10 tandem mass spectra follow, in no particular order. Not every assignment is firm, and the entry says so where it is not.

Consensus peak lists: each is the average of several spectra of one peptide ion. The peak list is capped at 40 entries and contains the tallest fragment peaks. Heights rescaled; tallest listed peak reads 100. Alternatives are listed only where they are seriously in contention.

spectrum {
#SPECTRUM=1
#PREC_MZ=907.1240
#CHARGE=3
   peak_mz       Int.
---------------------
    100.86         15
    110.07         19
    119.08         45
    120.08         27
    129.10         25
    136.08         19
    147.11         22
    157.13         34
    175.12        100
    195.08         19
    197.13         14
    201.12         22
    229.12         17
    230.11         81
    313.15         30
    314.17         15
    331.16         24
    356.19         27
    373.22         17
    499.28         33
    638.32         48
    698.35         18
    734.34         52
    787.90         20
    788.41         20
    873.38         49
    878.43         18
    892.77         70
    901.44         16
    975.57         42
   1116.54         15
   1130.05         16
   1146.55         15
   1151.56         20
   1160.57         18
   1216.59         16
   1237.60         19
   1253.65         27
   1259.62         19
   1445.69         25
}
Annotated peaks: F immonium (120.08) | Y immonium (136.08) | y1 (175.12) | b2 (230.11) | b3-H2O (313.15) | int(ELA) (314.17) | b3 (331.16) | y3-NH3 (356.19) | y3 (373.22) | precursor-NH3 3+ (901.44) | y9 (975.57) | y11 (1253.65)
Possible peptides:
- TQTAPVAT[Carbamyl]PQELADYDAIIFGTPTR | 0.90
Cleavages seen: 6 of 24

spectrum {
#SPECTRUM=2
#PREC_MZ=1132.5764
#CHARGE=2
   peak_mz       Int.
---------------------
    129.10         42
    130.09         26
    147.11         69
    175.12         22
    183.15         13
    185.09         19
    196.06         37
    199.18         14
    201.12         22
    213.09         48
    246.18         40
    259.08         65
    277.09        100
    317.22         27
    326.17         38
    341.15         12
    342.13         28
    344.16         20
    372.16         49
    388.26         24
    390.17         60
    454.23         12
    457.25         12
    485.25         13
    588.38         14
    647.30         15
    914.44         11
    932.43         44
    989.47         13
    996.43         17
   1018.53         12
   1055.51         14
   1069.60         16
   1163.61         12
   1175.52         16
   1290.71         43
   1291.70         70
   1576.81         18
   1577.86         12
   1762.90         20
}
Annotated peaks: y1-H2O (129.10) | y1-NH3 (130.09) | y1 (147.11) | int(SL) (201.12) | b2-CH4SO (213.09) | y2 (246.18) | b2-H2O (259.08) | b2 (277.09) | y3 (317.22) | b3-CH4SO (326.17) | int(PNE) (341.15) | b3-H2O (372.16) | y4 (388.26) | b3 (390.17) | int(PNEL) (454.23) | b4-H2O (485.25) | y6 (588.38) | b6-CH4SO (647.30) | b9-CH4SO (932.43) | b9 (996.43)
Possible peptides:
- EM[Oxidation]LIADGIDPNELLNSLAAVK, carrying a sodium ion in place of a proton (+21.982 Da) at an undetermined site | 0.90

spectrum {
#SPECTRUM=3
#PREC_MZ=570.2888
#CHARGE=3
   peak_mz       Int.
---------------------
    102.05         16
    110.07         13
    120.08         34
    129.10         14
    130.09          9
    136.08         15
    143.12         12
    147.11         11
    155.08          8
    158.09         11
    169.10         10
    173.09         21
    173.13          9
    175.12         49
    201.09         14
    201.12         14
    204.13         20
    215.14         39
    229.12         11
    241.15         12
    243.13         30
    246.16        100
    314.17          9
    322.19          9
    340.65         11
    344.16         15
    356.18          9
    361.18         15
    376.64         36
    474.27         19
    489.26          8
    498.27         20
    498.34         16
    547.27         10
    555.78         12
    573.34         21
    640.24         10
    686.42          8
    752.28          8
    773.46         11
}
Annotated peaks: E immonium (102.05) | y1-NH3 (158.09) | int(EA-CO) (173.09) | int(SL-CO) (173.13) | y1 (175.12) | int(EA) (201.09) | int(SL) (201.12) | a2 (215.14) | int(LD) (229.12) | b2 (243.13) | y2 (246.16) | b3 (314.17) | y3-NH3 (344.16) | y3 (361.18) | y4 (474.27) | y10-NH3 2+ (547.27) | y10 2+ (555.78) | y5 (573.34) | y6 (686.42) | y7 (773.46)
Possible peptides:
- IEAVADDLASLVLDAR and a potassium ion in place of a proton (+37.956 Da), position not fixed by the fragments | 0.99

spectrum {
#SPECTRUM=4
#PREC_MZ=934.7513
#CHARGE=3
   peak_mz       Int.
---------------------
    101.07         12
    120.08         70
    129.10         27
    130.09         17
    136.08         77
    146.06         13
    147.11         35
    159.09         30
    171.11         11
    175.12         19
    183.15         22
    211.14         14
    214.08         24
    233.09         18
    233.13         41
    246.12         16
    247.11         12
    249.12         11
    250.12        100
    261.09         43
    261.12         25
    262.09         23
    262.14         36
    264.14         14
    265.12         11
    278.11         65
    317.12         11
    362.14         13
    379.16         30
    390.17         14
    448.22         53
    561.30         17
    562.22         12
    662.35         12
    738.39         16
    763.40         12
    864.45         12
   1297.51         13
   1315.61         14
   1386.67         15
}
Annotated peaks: F immonium (120.08) | y1-H2O (129.10) | y1-NH3 (130.09) | Y immonium (136.08) | y1 (147.11) | W immonium (159.09) | int(PY-CO) (233.13) | int(YT-H2O) (247.11) | a2 (250.12) | b2-NH3 (261.09) | int(PY) (261.12) | y2 (262.14) | int(YT) (265.12) | b2 (278.11) | b3-NH3 (362.14) | b3 (379.16) | int(PYE) (390.17) | y3 (448.22) | y4 (561.30) | y5 (662.35) | y6 (763.40) | y7 (864.45)
Possible peptides:
- NYTPYEGDESFLAGATEATTTLWDK with a sodium ion in place of a proton (+21.982 Da); the site is not settled | 0.90

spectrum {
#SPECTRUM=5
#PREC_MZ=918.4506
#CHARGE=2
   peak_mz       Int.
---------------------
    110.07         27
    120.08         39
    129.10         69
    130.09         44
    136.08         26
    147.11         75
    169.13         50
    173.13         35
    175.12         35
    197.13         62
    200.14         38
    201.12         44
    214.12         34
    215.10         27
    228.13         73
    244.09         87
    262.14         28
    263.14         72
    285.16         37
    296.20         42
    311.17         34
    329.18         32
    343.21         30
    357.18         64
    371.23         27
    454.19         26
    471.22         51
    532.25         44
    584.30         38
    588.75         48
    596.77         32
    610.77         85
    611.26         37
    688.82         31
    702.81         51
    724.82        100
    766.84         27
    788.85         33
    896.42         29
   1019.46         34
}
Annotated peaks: y1-H2O (129.10) | y1-NH3 (130.09) | y1 (147.11) | a2 (173.13) | b2 (201.12) | b3-H2O (296.20) | y3-NH3 (371.23) | y12-NH3 2+ (688.82) | y9-NH3 (1019.46)
Possible peptides:
- VTIEGWNGPVEIDQIK and a potassium ion in place of a proton (+37.956 Da), position not fixed by the fragments | 0.60
- something unlisted | 0.40

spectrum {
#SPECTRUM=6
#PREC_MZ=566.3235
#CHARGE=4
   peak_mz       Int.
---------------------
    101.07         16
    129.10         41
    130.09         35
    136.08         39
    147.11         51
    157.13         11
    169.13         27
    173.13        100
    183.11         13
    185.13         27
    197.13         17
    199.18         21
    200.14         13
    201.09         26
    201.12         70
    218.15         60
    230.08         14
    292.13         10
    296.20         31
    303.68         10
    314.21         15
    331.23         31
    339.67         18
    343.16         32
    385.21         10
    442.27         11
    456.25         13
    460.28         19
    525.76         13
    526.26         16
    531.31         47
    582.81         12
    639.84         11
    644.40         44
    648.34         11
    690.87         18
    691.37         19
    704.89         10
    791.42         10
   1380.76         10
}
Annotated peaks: Q immonium (101.07) | y1-H2O (129.10) | y1-NH3 (130.09) | Y immonium (136.08) | y1 (147.11) | int(LA-CO) (157.13) | int(PV-CO) (169.13) | a2 (173.13) | b2-H2O (183.11) | int(LA) (185.13) | int(PV) (197.13) | y2-H2O (200.14) | int(AE) (201.09) | b2 (201.12) | y2 (218.15) | int(YQ) (292.13) | b3-H2O (296.20) | b3 (314.21) | y3 (331.23) | int(AELA) (385.21) | y4-H2O (442.27) | y4 (460.28) | y5 (531.31) | y6 (644.40) | b7 (791.42)
Possible peptides:
- LSLLNDILPVYQQVLAELAK plus a sodium ion in place of a proton (+21.982 Da), site not determined | 0.90

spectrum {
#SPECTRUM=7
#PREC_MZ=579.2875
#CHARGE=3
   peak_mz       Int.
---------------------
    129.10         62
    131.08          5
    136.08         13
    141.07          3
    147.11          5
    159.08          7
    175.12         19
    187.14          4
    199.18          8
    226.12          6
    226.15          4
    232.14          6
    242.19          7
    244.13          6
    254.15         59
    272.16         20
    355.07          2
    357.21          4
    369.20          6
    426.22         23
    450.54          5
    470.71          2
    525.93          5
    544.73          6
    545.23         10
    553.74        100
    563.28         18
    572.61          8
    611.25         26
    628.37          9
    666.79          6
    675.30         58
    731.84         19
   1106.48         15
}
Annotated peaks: a2 (131.08) | b2-H2O (141.07) | b2 (159.08) | y1 (175.12) | y2 (232.14) | int(IK) (242.19) | int(KD) (244.13) | b3-H2O (254.15) | b3 (272.16) | int(IKD) (357.21) | y3 (369.20) | y4 (426.22) | y5 (563.28) | b6 (628.37)
Possible peptides:
- GTLIKDPCNKCHGHGR | 0.99
Cleavages seen: 8 of 15

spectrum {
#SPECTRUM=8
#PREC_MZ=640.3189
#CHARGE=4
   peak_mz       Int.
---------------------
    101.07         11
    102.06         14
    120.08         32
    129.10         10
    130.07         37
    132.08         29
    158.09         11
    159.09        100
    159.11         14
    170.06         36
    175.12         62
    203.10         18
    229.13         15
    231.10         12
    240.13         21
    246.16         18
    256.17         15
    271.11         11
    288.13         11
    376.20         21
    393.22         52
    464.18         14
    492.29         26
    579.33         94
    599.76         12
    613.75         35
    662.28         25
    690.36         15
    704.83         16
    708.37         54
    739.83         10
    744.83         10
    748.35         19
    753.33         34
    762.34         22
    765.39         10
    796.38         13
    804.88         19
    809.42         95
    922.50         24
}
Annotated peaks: Q immonium (101.07) | E immonium (102.06) | F immonium (120.08) | y1-NH3 (158.09) | W immonium (159.09) | y1 (175.12) | int(TE-CO) (203.10) | y2-NH3 (229.13) | int(TE) (231.10) | y2 (246.16) | b2 (288.13) | y3-NH3 (376.20) | y3 (393.22) | y4 (492.29) | y5 (579.33) | y6-H2O (690.36) | y6 (708.37) | y7 (809.42) | y8 (922.50)
Possible peptides:
- WTSQSALDLGEPLSLITESVFAR with a potassium ion in place of a proton (+37.956 Da); the site is not settled | 0.90

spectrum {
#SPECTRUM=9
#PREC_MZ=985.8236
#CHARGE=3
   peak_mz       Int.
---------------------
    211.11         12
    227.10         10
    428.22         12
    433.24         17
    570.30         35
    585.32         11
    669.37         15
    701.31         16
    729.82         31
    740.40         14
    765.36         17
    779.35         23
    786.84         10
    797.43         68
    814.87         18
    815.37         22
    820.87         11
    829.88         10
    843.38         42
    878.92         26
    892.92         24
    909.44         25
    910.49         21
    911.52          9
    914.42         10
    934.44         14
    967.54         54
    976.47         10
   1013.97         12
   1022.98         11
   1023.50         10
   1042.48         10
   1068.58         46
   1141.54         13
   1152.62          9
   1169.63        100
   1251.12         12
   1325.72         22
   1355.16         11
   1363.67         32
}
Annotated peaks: b2-NH3 (211.11) | int(PE) (227.10) | y4 (433.24) | y5 (570.30) | y12 2+ (585.32) | y6 (669.37) | y7 (740.40) | y8 (797.43) | y10 (967.54) | b9 (1042.48) | y11 (1068.58) | b10 (1141.54) | y12-NH3 (1152.62) | y12 (1169.63) | y14 (1325.72)
Possible peptides:
- INPEANHEHVCLLGCGVTTGIGAVHNTAK | 0.90
Cleavages seen: 11 of 28

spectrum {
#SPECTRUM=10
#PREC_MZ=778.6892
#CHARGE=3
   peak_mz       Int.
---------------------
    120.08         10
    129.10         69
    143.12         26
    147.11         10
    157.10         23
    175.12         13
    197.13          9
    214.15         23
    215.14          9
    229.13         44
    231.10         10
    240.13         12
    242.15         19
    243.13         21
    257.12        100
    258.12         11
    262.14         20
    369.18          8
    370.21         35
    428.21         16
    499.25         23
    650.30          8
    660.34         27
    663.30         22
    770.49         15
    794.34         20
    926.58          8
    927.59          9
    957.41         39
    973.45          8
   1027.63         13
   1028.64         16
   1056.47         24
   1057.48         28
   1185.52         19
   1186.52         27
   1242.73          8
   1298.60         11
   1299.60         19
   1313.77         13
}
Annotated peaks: F immonium (120.08) | y1-H2O (129.10) | y1 (147.11) | y2 (262.14) | b10-H2O 2+ (650.30) | y6 (660.34) | b10-H2O (1299.60)
Possible peptides:
- [Methylthio]-ITESEFLWQHNQDPMAVDK | 0.60
- something unlisted | 0.40

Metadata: Organism of origin: Escherichia coli. Precursors were fragmented using HCD.